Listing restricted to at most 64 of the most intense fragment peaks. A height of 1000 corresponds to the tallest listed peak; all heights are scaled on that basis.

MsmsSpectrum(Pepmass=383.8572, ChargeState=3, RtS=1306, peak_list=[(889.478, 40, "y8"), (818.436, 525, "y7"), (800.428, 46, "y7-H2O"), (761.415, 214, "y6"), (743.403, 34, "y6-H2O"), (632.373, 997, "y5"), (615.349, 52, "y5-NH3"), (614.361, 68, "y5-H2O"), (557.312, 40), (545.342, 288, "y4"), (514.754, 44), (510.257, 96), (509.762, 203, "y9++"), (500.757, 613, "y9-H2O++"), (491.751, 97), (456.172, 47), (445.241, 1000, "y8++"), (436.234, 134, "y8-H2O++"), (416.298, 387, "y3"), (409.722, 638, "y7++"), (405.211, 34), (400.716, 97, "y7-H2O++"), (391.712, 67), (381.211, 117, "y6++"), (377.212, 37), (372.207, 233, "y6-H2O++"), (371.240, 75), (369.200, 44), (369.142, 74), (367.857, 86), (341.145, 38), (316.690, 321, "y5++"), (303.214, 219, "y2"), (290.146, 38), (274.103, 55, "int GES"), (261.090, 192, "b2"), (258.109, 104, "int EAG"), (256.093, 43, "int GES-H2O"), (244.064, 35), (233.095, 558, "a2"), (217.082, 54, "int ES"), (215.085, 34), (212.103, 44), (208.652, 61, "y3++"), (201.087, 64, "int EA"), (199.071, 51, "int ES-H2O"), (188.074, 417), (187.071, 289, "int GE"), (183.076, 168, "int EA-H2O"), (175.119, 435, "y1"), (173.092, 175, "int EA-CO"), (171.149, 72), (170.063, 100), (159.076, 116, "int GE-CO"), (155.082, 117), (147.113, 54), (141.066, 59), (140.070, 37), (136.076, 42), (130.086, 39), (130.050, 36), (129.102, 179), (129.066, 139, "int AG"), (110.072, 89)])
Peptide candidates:
1) MEAGESELKR, probability 99%
Modifications: none; Chemical formula: C46H80N14O18S; Calculated monoisotopic mass: 1148.5496 Da; Mass error: +0.2 ppm; Bonds covered: 9 of 9; Precursor neutral mass: 1148.550 Da

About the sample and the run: Organism: Homo sapiens. These are HCD spectra.